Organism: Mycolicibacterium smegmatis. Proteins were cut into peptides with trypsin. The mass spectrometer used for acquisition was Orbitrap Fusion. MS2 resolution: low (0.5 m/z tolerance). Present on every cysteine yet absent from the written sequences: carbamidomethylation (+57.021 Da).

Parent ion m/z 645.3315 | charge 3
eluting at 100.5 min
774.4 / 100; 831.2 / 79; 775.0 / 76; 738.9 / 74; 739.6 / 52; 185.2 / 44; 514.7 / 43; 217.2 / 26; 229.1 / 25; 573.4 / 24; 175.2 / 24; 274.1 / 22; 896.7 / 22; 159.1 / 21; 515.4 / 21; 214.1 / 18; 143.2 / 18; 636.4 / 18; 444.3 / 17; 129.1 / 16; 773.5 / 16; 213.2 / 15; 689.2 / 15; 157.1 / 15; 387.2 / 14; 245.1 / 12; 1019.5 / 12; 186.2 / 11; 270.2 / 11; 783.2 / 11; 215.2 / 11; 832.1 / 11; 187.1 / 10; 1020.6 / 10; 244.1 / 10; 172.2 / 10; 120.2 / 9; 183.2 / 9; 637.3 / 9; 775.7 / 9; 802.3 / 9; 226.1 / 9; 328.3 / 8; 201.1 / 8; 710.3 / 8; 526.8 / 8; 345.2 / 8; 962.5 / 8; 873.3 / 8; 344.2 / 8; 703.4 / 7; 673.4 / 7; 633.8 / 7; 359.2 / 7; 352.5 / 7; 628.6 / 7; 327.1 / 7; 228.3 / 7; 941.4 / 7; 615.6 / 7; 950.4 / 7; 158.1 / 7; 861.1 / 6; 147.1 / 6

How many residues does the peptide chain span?
Residue count: 18.

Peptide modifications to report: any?
Negative.

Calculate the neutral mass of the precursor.
1932.973 Da, i.e. (m/z − 1.00728) × 3.

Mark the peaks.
[(175.2, "y1"), (345.2, "y3"), (444.3, "y4"), (573.4, "y5"), (514.7, "y9^2"), (710.3, "y12^2"), (738.9, "y13^2"), (774.4, "y14^2"), (831.2, "y15^2"), (896.7, "y16^2"), (143.2, "b2"), (274.1, "b3"), (387.2, "b4"), (157.1, "y1-H2O"), (214.1, "y2-H2O"), (328.3, "y3-NH3"), (773.5, "b8-H2O"), (359.2, "a4"), (120.2, "Imm-F")]

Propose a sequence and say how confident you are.
* AAMLAGEFDALRDEVLGR [high, 99%]

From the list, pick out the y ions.
y1, y3, y4, y5, y9, y12, y13, y14, y15 and y16.

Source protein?
Queuine tRNA-ribosyltransferase (tgt, A0R5U3), residues 390 to 407.

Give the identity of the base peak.
The peak at m/z 774.4 is y14^2: the last 14 residues (AGEFDALRDEVLGR), charge 2+.